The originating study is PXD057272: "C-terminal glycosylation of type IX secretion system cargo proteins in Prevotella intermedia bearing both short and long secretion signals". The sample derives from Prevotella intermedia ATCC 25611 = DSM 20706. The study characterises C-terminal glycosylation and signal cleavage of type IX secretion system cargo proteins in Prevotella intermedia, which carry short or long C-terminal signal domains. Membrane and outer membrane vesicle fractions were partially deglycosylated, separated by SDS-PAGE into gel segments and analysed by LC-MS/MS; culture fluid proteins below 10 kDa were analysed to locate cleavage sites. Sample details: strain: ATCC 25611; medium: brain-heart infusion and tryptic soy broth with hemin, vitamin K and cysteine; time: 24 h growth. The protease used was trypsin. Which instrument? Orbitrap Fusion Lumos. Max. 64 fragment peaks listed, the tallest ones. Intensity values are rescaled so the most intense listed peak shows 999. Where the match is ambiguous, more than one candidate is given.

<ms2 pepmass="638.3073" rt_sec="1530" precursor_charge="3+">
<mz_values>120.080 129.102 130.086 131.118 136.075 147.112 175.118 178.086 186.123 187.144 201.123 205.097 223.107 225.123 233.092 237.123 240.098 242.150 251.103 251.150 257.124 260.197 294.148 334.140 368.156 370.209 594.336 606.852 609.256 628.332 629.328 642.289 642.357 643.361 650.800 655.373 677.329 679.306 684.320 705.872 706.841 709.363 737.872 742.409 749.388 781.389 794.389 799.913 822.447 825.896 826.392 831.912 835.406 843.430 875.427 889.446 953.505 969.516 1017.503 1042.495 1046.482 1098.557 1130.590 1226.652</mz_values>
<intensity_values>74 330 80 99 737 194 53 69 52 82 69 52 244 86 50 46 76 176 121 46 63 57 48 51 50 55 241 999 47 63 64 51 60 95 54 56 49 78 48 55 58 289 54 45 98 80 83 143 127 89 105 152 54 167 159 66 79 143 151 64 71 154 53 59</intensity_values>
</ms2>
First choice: YSTSTM(+15.99)KEFIDYQRK [99%]
Mods: oxidation on M6
Elemental formula: C84H129N21O28S
Calculated mass: 1911.9037 Da
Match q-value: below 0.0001
Precursor neutral mass: 1911.900 Da
Residues whose order the peaks leave open: T5-M6, Y12-R14
Peak annotations:
| m/z | ion |
|---|---|
| 120.080 | imm F |
| 129.102 | y1-H2O |
| 130.086 | y1-NH3 |
| 136.075 | imm Y |
| 147.112 | y1 |
| 223.107 | a2 |
| 233.092 | b2-H2O |
| 251.103 | b2 |
| 334.140 | b3-H2O |
| 594.336 | y4 |
| 705.872 | y11-CH4SO++ |
| 709.363 | y5 |
| 737.872 | y11++ |
| 749.388 | y12-CH4SO++ |
| 781.389 | y12++ |
| 799.913 | y13-CH4SO++ |
| 822.447 | y6 |
| 831.912 | y13++ |
| 843.430 | y14-CH4SO++ |
| 875.427 | y14++ |
| 969.516 | y7 |
| 1098.557 | y8 |
| 1226.652 | y9 |